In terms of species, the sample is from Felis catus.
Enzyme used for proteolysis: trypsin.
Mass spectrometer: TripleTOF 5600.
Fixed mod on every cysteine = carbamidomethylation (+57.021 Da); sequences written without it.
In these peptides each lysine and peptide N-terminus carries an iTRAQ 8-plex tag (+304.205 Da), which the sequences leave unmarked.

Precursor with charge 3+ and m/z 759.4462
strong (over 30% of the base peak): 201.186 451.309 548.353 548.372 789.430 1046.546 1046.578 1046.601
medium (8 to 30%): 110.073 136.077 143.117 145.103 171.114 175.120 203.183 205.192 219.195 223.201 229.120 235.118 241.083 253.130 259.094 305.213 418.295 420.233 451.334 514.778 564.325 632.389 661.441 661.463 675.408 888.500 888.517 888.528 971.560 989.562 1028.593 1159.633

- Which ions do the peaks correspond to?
  y2 = 548.372; b5 = 789.430; y1 = 451.309; b8 = 1046.578; b1 = 418.295; tag ion = 305.213; b4 = 675.408; b7 = 989.562; b7-18 = 971.560; b6 = 888.517; y3 = 661.463

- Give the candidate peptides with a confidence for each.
  IEGANVTGIEEVVIPK
Confidence in the match: 99%

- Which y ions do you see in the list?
  y1, y2 and y3.

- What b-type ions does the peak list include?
  b1, b4, b5, b6, b7 and b8.

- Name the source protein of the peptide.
  Small ribosomal subunit protein mS39 (PTCD3, A0ABI7VZY3), residues 53 to 68.